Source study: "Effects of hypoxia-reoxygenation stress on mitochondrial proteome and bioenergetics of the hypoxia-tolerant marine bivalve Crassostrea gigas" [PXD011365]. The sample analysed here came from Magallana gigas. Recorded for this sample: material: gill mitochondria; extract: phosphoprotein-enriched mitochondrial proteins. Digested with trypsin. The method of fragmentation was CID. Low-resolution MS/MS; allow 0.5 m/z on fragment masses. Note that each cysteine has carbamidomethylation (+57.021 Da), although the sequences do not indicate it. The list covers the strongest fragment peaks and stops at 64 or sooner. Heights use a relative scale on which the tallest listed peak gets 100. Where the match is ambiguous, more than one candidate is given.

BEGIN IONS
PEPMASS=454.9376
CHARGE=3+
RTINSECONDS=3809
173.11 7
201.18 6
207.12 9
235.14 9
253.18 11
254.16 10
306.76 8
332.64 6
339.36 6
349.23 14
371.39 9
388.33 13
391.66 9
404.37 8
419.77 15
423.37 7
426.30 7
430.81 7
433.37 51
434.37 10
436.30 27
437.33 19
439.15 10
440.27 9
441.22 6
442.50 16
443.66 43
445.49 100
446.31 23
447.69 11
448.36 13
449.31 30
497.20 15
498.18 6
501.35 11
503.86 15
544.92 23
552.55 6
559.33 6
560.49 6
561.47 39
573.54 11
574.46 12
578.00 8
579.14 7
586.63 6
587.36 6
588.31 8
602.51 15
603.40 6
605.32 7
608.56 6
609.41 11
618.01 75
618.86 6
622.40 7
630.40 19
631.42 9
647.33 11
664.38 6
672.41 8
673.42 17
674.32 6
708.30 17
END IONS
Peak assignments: 388.33 = y3+ | 501.35 = y4+ | 630.40 = y5+ | 503.86 = y8++ | 561.47 = y9++ | 618.01 = y10++ | 605.32 = b5+ | 544.92 = b9++ | 449.31 = prec-H2O+++ | 631.42 = y5+ M+1
Peptide: KIDTFQEILKK
P(correct): 99%
Mods: none
Molecular formula: C63H107N15O18
Calculated monoisotopic mass: 1361.7919 Da
Precursor mass error: -0.6 ppm
Share of listed intensity explained: 26%
Backbone bonds with an ion: 8 of 10
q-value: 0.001
Neutral mass: 1361.791 Da
Order taken from the database: T4-F5